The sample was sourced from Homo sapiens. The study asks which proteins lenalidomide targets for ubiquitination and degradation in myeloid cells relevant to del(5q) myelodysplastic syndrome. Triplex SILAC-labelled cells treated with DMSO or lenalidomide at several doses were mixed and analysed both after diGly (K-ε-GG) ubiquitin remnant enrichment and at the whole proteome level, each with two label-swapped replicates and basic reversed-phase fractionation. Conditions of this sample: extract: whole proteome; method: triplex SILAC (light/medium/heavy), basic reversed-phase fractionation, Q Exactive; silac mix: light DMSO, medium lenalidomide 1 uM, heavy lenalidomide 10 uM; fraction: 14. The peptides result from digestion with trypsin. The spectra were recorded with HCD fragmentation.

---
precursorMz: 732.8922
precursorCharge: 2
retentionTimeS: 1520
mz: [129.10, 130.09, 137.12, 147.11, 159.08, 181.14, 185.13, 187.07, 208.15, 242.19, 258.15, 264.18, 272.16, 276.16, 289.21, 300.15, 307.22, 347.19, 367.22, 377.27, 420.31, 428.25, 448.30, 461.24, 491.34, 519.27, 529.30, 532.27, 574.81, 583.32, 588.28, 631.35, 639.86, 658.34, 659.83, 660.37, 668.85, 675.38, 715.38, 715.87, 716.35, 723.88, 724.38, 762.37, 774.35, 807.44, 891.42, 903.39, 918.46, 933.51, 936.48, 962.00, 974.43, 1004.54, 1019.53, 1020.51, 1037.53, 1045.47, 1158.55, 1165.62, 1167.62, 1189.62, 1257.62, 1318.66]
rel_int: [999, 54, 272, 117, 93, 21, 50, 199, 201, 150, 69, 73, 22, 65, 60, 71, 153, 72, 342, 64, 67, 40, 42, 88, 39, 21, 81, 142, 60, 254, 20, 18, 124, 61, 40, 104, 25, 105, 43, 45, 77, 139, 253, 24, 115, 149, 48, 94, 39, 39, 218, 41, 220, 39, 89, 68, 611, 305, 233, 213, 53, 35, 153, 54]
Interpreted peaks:
- y1, 147.11
- y2, 276.16
- y3, 347.19
- y4, 461.24
- y5, 532.27
- y6, 660.37
- y7, 807.44
- y8, 936.48
- y9, 1037.53
- y9++, 519.27
- y10, 1165.62
- y10++, 583.32
- y11++, 639.86
- y12++, 675.38
- b2, 187.07
- b3, 300.15
- b4, 428.25
- b5, 529.30
- b6, 658.34
- b8, 933.51
- b9, 1004.54
- b11, 1189.62
- b12, 1318.66
- b12++, 659.83
- y1-H2O, 129.10
- y1-NH3, 130.09
- y2-H2O, 258.15
- y8-H2O, 918.46
- y9-H2O, 1019.53
- y9-NH3, 1020.51
- y10-NH3++, 574.81
- y11-NH3++, 631.35
- a2, 159.08
- a3, 272.16
- precursor-H2O++, 723.88
- precursor-NH3++, 724.38
- int(AL), 185.13
- int(LK), 242.19
Rank 1: DALKTEFKANAEK
How sure: confident, 99%
Modifications: none; Chemical formula: C64H105N17O22; Bonds covered: 12 of 12; Protein's organism: Homo sapiens; Neutral mass: 1463.770 Da; Order not shown by the fragments: none